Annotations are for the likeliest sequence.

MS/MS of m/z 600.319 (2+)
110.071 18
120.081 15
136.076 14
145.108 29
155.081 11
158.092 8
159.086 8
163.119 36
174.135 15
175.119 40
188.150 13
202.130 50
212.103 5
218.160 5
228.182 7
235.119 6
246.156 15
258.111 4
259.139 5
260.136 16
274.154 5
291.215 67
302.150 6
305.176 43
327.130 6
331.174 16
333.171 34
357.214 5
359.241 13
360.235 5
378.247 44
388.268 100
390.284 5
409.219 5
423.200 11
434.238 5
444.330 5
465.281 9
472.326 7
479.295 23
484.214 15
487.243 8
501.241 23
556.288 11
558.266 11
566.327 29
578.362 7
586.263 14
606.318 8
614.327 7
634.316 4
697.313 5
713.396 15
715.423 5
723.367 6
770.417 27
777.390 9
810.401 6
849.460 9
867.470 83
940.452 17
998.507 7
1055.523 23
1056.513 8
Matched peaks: y1 +K(+144.10) 291.22, y2 +S 378.25, y3 +T 479.30, y4 +S 566.33, y5 +F 713.40, y6 +G 770.42, y7 +P 867.47, y7++ 434.24, y8 +M 998.51, b1 +(+144.10)-G 202.13, b2 +M 333.17, b4 +PG 487.24, b5 +F 634.32, y2-H2O 360.24, y7-H2O 849.46, a1 174.14, a2 305.18, a5 606.32, internal PG 155.08, internal PGF 302.15, imm(F) 120.08, intact tag 145.11
Peptide matches:
#1 (+144.10)-GMPGFSTSK(+144.10) (99%)
Molecular formula: C47[13C]6H86N12[15N]2O15S
Calculated monoisotopic mass: 1198.6260 Da
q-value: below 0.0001
Observed mass: 1198.623 Da
Order not fixed by the main ion series: none

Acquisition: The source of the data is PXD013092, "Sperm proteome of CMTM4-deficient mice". Sample organism: Mus musculus. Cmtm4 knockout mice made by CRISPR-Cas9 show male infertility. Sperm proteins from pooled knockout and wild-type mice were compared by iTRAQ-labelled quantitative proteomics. Recorded for this sample: material: sperm; itraq mix: Cmtm4 knockout and wild type. Proteins were proteolysed with trypsin. Mass spectrometer used: Q Exactive.